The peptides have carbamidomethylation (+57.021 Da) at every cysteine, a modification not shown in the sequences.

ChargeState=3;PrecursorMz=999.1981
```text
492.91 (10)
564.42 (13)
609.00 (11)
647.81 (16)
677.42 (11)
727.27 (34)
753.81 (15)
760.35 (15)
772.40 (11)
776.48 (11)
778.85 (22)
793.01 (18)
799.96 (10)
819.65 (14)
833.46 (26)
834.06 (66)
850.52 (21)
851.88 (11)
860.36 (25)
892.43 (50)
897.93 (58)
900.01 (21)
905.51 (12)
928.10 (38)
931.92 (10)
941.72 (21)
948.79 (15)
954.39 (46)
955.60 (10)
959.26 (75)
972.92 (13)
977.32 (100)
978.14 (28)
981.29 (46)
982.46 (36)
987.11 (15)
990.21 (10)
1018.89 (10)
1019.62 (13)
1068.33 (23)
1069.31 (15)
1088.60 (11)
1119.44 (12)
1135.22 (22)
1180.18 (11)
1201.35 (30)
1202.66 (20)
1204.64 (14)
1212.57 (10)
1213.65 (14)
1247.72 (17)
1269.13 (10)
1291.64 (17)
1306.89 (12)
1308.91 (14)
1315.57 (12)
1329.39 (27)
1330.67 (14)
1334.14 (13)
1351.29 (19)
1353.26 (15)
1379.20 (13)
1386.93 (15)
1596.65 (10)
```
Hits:
  LMEPIYLVEIQCPEQVVGGIYGVLNR(+6.02) (0.90)
Mods: a heavy SILAC label on R26
Theoretical neutral mass: 2994.5654 Da
Precursor error: +2.4 ppm
Matched intensity: 34%
Bond coverage: 10 of 25
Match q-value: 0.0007
Source protein: Elongation factor 2 (Eef2, P58252)
Organism: Mus musculus
Measured neutral mass: 2994.572 Da
Peak identities: b8 959.26; y15^2+ 834.06; y16^2+ 897.93; y9 954.39; y6 727.27; b10 1201.35; b11 1329.39; b7 860.36; y19^2+ 1068.33; b20^2+ 1135.22; b24^2+ 1351.29; y14^2+ 753.81; y5 564.42; b9 1088.60; y18^2+ 1018.89

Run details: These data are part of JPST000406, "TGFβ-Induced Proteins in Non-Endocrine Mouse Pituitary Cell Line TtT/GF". Organism(s): Mus musculus. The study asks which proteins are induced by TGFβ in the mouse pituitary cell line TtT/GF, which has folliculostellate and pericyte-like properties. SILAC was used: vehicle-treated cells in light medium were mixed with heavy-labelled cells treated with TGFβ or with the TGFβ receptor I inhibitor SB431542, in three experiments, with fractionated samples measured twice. Experimental condition: strain: TtT/GF; material: cultured cells; silac mix: vehicle (light) and SB431542 TGFβ receptor I inhibitor (heavy); fraction: fraction 3. Digestion of the proteins employed trypsin. MS instrument: LTQ Orbitrap. Expect fragment mass errors of up to 0.5 m/z.